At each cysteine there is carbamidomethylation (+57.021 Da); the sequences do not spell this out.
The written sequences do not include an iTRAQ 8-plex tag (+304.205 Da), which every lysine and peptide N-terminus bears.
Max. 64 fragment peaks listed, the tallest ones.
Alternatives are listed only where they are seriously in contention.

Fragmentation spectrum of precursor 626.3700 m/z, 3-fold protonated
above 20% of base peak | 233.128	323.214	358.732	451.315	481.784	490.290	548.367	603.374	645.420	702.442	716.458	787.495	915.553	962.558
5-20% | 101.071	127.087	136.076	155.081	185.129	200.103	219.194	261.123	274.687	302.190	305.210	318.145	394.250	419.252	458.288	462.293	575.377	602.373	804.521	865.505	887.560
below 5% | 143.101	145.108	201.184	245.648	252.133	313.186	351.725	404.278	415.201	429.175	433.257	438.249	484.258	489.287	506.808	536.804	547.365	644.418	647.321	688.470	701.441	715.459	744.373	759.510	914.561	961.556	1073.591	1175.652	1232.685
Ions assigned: {"y1 +K": 451.315, "y2 +P": 548.367, "y2++": 274.687, "y3 +P": 645.420, "y3++": 323.214, "y4 +G": 702.442, "y4++": 351.725, "y5 +Y": 865.505, "y5++": 433.257, "y6 +P": 962.558, "y6++": 481.784, "b1 +N": 419.252, "b2 +A": 490.290, "b3 +I": 603.374, "b4 +I": 716.458, "b5 +A": 787.495, "b6 +Q": 915.553, "b9 +PYG": 1232.685, "y7-NH3": 1073.591, "a2": 462.293, "a3": 575.377, "a6": 887.560, "internal GP-CO": 127.087, "internal GP": 155.081, "internal AI": 185.129, "internal AQ": 200.103, "internal PY-CO": 233.128, "internal GPP": 252.133, "internal PY": 261.123, "internal IAQ": 313.186, "internal PYG": 318.145, "imm. Q": 101.071, "imm. Y": 136.076, "cleaved tag": 305.210}
Putative IDs:
#1 NAIIAQPYGPPK - 99%
PTMs: only the fixed ones
Elemental formula: C73[13C]14H141N21[15N]2O22
Error: -8.0 ppm
Share of listed intensity explained: 84%
Bond coverage: 11 of 11
Species: Phaeodactylum tricornutum
Neutral mass: 1876.088 Da

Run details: Species sampled: Phaeodactylum tricornutum. Conditions of this sample: material: cells. Cleavage enzyme: trypsin. Instrument of acquisition: LTQ Orbitrap Velos.